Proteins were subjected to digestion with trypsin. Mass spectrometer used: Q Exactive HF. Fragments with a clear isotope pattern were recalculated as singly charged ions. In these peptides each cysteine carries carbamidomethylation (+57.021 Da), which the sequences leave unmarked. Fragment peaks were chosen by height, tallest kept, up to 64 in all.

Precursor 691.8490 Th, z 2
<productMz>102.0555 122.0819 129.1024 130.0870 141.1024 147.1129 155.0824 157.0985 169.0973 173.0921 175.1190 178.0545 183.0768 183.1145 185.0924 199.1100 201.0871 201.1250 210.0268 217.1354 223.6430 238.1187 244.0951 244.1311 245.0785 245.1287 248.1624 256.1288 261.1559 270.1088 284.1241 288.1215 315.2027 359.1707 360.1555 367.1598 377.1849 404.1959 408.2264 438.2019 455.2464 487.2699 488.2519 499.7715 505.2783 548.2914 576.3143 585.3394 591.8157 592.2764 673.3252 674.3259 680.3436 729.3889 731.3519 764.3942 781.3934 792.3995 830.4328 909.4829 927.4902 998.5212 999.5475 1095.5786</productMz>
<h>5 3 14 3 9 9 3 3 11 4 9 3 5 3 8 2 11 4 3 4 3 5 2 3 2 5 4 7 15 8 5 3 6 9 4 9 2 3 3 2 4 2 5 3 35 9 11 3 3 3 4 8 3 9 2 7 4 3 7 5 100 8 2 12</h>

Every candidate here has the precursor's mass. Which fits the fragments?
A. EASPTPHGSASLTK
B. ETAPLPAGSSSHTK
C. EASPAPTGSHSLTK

EASPAPTGSHSLTK, choice C. Matched b and y ions: 9 for A, 2 for B and 13 for C.

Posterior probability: 99%
Peak assignments: 102.0555 is a1; 129.1024 is y1-18; 130.0870 is y1-17; 141.1024 is int PA-28; 147.1129 is y1; 157.0985 is int SP-28; 169.0973 is int PA; 173.0921 is a2; 183.0768 is b2-18; 183.1145 is int SL-18; 185.0924 is int SP; 199.1100 is int PT; 201.0871 is b2; 201.1250 is int SL; 238.1187 is int ASP-18; 248.1624 is y2; 256.1288 is int ASP; 270.1088 is b3-18; 288.1215 is b3; 367.1598 is b4-18; 438.2019 is b5-18; 455.2464 is y9-18^2+; 499.7715 is y10^2+; 548.2914 is y11^2+; 585.3394 is y5; 591.8157 is y12^2+; 729.3889 is y7; 830.4328 is y8; 909.4829 is y9-18; 927.4902 is y9; 998.5212 is y10; 1095.5786 is y11